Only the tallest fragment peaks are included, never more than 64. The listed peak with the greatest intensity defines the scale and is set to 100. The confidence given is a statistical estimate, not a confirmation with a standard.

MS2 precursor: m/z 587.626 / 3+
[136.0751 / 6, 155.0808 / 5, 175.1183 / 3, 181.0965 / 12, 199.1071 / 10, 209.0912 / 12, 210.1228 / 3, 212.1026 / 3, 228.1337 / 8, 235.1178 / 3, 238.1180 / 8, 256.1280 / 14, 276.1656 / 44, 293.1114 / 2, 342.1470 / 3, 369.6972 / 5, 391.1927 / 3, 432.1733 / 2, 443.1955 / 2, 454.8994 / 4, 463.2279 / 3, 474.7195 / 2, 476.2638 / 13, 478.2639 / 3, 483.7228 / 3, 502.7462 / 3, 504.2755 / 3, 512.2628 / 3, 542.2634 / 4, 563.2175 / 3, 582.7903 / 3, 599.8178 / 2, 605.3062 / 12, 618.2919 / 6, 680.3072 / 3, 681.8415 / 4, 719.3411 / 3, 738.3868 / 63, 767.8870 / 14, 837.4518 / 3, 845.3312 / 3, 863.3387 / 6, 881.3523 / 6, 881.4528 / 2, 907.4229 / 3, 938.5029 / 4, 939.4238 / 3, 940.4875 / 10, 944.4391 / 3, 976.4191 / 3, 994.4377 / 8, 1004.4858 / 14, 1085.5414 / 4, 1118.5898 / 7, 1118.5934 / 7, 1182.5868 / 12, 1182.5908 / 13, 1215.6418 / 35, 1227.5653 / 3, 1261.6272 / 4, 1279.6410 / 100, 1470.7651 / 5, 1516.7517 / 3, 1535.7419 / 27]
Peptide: EPPGTPPM[+15.9949]TVPHLDTR
Conf.: secure
Modified residues: oxidation on M8
Calculated monoisotopic mass: 1759.8563 Da
Share of listed intensity explained: 65%
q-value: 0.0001
From protein: Probable malate:quinone oxidoreductase 2 (mqo2, P65424)
Position in protein: 292-307
Fragment matches:
y(1): 175.1183
y(2): 276.1656
y(3): 391.1927
y(4): 504.2755
y(6): 738.3868
y(6)^2+: 369.6972
y(7): 837.4518
y(8): 938.5029
y(9): 1085.5414
y(10): 1182.5908
y(11): 1279.6410
y(14)^2+: 767.8870
y(14)^3+: 512.2628
y(10)-64: 1118.5934
y(10)-18^2+: 582.7903
y(11)-64: 1215.6418
y(11)-18: 1261.6272
y(12)-18^2+: 681.8415
y(14)-64: 1470.7651
y(14)-18: 1516.7517
b(2)-18: 209.0912
a(2): 199.1071
internal PG: 155.0808
internal PH: 235.1178
internal PGT-18: 238.1180
internal PGT: 256.1280
internal PPM[+15.9949]: 342.1470
internal TPPM[+15.9949]: 443.1955
internal PHLD: 463.2279
internal PPM[+15.9949]TV: 542.2634
Further peaks fit a co-eluting peptide: YHPHGDSSIYEAMVR, 3+, precursor 587.94. Ions: y(4) 476.2638, y(5) 605.3062, b(8) 881.3523, y(7) 881.4528, b(9) 994.4377, y(11) 1227.5653

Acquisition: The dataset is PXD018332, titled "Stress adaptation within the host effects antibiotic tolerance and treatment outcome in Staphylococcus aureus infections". Organism(s): Staphylococcus aureus. Enzyme used for proteolysis: trypsin. Source instrument: Q Exactive.